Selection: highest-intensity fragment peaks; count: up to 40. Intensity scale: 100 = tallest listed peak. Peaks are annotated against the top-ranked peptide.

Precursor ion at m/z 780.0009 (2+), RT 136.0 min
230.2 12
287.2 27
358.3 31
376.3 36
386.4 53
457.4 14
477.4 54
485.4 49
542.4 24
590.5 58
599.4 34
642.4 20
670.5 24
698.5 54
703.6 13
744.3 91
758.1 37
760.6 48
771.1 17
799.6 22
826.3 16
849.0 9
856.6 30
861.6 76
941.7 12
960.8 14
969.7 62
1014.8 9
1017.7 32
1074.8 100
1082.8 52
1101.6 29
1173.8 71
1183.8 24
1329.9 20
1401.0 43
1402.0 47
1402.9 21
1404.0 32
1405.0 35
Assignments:
- y1, 376.3
- y2, 477.4
- y3, 590.5
- y4, 703.6
- y5, 760.6
- y6, 861.6
- y7, 960.8
- y8, 1017.7
- y9, 1074.8
- y10, 1173.8
- b1, 287.2
- b2, 386.4
- b3, 485.4
- b4, 542.4
- b5, 599.4
- b6, 698.5
- b7, 799.6
- b8, 856.6
- b9, 969.7
- b10, 1082.8
- b11, 1183.8
- a2, 358.3
- a3, 457.4
- a6, 670.5
- a9, 941.7
- parent-H2O^2, 771.1
Peptide: (tmt)-GVVGGVTGIITK(tmt) - 99%
Matched intensity: 71% | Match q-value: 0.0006 | Protein match: Intermembrane lipid transfer protein VPS13C (VPS13C, Q709C8) | Protein's organism: Homo sapiens | Measured neutral mass: 1557.987 Da | Stretches of unproven order: none

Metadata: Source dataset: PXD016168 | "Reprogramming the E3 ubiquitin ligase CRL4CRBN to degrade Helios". The sample comes from Homo sapiens. Conditions of this sample: run type: fraction series; strain: Jurkat; material: cells; health: T-cell acute lymphoblastic leukemia cell line; time: 4 hours; tmt channels: vehicle (DMSO) x3, ALV1 1 µM, ALV2 1 µM; fraction: 19. The protein sample was treated with trypsin for digestion. For these measurements the instrument was Orbitrap Fusion Lumos and fragmentation was done by CID. Expect fragment mass errors of up to 0.5 m/z.